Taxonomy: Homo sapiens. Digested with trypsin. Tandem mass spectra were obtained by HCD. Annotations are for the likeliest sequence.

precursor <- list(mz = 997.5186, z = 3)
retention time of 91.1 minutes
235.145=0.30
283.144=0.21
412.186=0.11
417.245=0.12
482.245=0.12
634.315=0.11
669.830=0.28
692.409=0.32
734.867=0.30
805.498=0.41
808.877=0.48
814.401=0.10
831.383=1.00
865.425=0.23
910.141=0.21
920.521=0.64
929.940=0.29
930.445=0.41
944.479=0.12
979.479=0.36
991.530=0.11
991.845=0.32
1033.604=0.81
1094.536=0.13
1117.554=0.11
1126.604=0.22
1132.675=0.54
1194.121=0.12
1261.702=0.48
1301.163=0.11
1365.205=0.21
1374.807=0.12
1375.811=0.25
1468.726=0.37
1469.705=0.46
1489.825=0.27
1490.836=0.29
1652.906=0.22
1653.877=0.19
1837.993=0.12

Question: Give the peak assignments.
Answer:
235.15 a2
417.25 y3
634.32 b11^2
669.83 b12^2
692.41 y5
805.50 y6
808.88 b14^2
865.43 b15^2
910.14 y23^3
920.52 y7
929.94 b16^2
930.45 b16^2 13C
979.48 b17^2
991.53 p-H2O^3
991.85 p-NH3^3
1033.60 y8
1132.68 y9
1261.70 y10
1374.81 y11
1489.83 y12
1490.84 y12 13C
1652.91 y13
1837.99 y15

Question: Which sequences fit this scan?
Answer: YVKNTHATTHNAYDLEVIDIFKIER
Assignment confidence: secure, 99%